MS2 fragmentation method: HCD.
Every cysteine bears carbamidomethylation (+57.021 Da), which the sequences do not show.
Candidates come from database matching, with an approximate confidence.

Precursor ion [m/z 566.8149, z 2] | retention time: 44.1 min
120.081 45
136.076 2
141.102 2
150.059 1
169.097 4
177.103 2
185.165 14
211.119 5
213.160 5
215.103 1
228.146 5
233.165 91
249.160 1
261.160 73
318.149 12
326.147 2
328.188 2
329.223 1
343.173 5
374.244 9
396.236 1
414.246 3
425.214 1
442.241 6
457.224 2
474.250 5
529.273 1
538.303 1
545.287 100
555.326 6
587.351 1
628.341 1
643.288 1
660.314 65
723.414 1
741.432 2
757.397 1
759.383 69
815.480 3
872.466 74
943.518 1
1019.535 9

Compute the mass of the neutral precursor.
Computed: 1131.615 Da. Method: (m/z − 1.00728) × 2.

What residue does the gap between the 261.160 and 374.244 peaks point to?
Gap of 113.084 observed, consistent with residue mass 113.084 for leucine or isoleucine (L/I).

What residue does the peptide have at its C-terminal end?
Methionine, i.e. M.

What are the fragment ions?
150.059 = y_1, 318.149 = y_3, 474.250 = y_4, 545.287 = y_5, 660.314 = y_6, 759.383 = y_7, 872.466 = y_8, 1019.535 = y_9, 261.160 = b_2, 374.244 = b_3, 815.480 = b_7, 457.224 = y_4-NH3, 643.288 = y_6-NH3, 233.165 = a_2, 141.102 = int. PA-CO, 169.097 = int. PA, 185.165 = int. IV-CO, 213.160 = int. IV, 215.103 = int. VD, 228.146 = int. AR, 328.188 = int. IVD, 343.173 = int. DAR, 396.236 = int. ARPA, 442.241 = int. VDAR, 120.081 = imm F

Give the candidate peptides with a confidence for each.
LFIVDARPAM, 99%